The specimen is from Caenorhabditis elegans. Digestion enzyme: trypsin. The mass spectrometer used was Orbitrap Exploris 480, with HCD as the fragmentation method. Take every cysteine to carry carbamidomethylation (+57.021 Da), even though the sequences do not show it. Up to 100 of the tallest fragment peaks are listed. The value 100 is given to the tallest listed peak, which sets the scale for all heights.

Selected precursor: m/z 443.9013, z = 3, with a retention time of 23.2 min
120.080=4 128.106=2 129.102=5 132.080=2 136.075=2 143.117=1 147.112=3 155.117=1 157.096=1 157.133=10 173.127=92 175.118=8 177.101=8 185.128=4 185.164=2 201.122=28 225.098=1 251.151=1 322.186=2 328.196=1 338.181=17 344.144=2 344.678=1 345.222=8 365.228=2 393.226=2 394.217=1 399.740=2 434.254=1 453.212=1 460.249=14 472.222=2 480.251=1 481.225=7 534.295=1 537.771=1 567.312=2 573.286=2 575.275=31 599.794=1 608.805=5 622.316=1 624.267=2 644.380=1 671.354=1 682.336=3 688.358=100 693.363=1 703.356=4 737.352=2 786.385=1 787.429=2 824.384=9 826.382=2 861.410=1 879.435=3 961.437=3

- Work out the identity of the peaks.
  136.075: Y immonium; 157.133: a2; 175.118: y1; 185.128: b2; 338.181: y2; 453.212: y3; 472.222: y8-H2O 2+; 481.225: y8 2+; 537.771: y9 2+; 573.286: y10 2+; 599.794: y11-H2O 2+; 608.805: y11 2+; 737.352: y6; 824.384: y7; 961.437: y8

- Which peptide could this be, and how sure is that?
  IAAIHSNVADYR - near certain, 99%

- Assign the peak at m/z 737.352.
  The peak at m/z 737.352 comes from y6, that is, the last 6 residues (NVADYR), charge 1+.

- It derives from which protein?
  C3H1-type domain-containing protein (zfp-3, H2KZI6), residues 160 to 171.